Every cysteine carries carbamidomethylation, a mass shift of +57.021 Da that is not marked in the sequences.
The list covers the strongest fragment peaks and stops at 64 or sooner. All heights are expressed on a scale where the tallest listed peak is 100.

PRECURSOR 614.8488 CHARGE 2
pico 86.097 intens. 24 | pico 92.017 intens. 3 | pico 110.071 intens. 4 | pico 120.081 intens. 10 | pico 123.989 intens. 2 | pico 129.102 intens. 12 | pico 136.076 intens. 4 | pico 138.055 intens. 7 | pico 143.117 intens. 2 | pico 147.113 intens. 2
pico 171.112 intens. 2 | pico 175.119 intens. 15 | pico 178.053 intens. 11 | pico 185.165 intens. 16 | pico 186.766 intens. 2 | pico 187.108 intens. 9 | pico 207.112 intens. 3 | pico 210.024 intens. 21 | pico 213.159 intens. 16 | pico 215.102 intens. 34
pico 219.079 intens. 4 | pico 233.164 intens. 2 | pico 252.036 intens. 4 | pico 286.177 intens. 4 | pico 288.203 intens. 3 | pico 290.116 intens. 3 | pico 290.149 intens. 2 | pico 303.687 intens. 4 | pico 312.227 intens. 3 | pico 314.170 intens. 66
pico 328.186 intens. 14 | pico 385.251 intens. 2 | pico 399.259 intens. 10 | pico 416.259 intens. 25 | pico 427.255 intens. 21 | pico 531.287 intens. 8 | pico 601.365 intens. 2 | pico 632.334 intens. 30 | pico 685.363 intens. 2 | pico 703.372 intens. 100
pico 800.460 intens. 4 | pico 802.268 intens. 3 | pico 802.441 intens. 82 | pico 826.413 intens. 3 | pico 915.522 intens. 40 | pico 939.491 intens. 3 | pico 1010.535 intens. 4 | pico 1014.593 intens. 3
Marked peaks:
- 175.12: y1 +R
- 416.26: y4 +VAA
- 531.29: y5 +D
- 632.33: y6 +T
- 703.37: y7 +A
- 802.44: y8 +V
- 915.52: y9 +L
- 1014.59: y10 +V
- 215.10: b2 +VD
- 314.17: b3 +V
- 427.26: b4 +L
- 685.36: y7-H2O
- 187.11: a2
- 286.18: a3
- 399.26: a4
- 143.12: internal VA-CO
- 171.11: internal VA
- 185.17: internal VL-CO
- 213.16: internal VL
- 312.23: internal VLV
- 328.19: internal DVL
- 86.10: imm. L/I
Interpretation: VDVLVATDVAAR
Match confidence: confident, 99%
Also possible: none close
Modifications: none
Calculated mass: 1227.6823 Da
Mass error: +0.6 ppm
Intensity explained: 81%
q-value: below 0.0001
Measured neutral mass: 1227.683 Da
Stretches of unproven order: V1-D2, V9-A11

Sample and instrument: Origin (species): Amycolatopsis mediterranei S699. Sample details: material: cells. Proteins were digested with trypsin. The instrument used was Q Exactive.